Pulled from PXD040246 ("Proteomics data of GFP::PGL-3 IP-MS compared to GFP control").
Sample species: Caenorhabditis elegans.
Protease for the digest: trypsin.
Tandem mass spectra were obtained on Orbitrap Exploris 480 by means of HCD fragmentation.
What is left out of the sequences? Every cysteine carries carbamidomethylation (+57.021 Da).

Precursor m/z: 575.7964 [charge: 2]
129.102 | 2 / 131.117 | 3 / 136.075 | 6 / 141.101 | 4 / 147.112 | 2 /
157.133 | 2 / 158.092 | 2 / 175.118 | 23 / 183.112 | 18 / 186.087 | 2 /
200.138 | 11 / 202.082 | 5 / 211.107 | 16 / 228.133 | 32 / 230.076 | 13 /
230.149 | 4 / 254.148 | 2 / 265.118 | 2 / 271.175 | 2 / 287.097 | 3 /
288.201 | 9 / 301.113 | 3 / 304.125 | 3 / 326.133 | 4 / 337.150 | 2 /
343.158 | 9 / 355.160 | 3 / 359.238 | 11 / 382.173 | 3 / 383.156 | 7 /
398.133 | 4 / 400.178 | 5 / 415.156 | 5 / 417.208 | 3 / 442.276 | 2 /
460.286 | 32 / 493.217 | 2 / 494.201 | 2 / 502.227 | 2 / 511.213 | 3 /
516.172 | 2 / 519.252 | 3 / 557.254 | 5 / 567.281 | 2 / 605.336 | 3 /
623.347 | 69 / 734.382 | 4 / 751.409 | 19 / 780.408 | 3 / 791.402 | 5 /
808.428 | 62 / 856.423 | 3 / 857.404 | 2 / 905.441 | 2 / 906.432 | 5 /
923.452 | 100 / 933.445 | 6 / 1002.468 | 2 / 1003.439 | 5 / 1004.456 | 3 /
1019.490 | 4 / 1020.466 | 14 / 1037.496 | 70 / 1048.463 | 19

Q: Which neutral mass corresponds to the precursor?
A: 1149.578 Da; that is (m/z − 1.00728) times 2.

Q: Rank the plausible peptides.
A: INDGQYTAIR
Estimated probability: 0.99
Also possible: none in contention

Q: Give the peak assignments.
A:
136.075,Imm-Y
158.092,y1-NH3+
175.118,y1+
186.087,internal GQ
200.138,a2+
202.082,internal ND-CO
211.107,b2-NH3+
228.133,b2+
230.076,internal ND
265.118,internal YT
271.175,y2-NH3+
287.097,internal NDG
288.201,y2+
301.113,internal DGQ
326.133,b3-NH3+
343.158,b3+
359.238,y3+
382.173,b4-H2O+
383.156,b4-NH3+
400.178,b4+
415.156,internal NDGQ
442.276,y4-H2O+
460.286,y4+
511.213,b5-NH3+
519.252,y9++
567.281,prec-NH3++
605.336,y5-H2O+
623.347,y5+
734.382,y6-NH3+
751.409,y6+
791.402,y7-NH3+
808.428,y7+
905.441,y8-H2O+
906.432,y8-NH3+
923.452,y8+
1019.490,y9-H2O+
1020.466,y9-NH3+
1037.496,y9+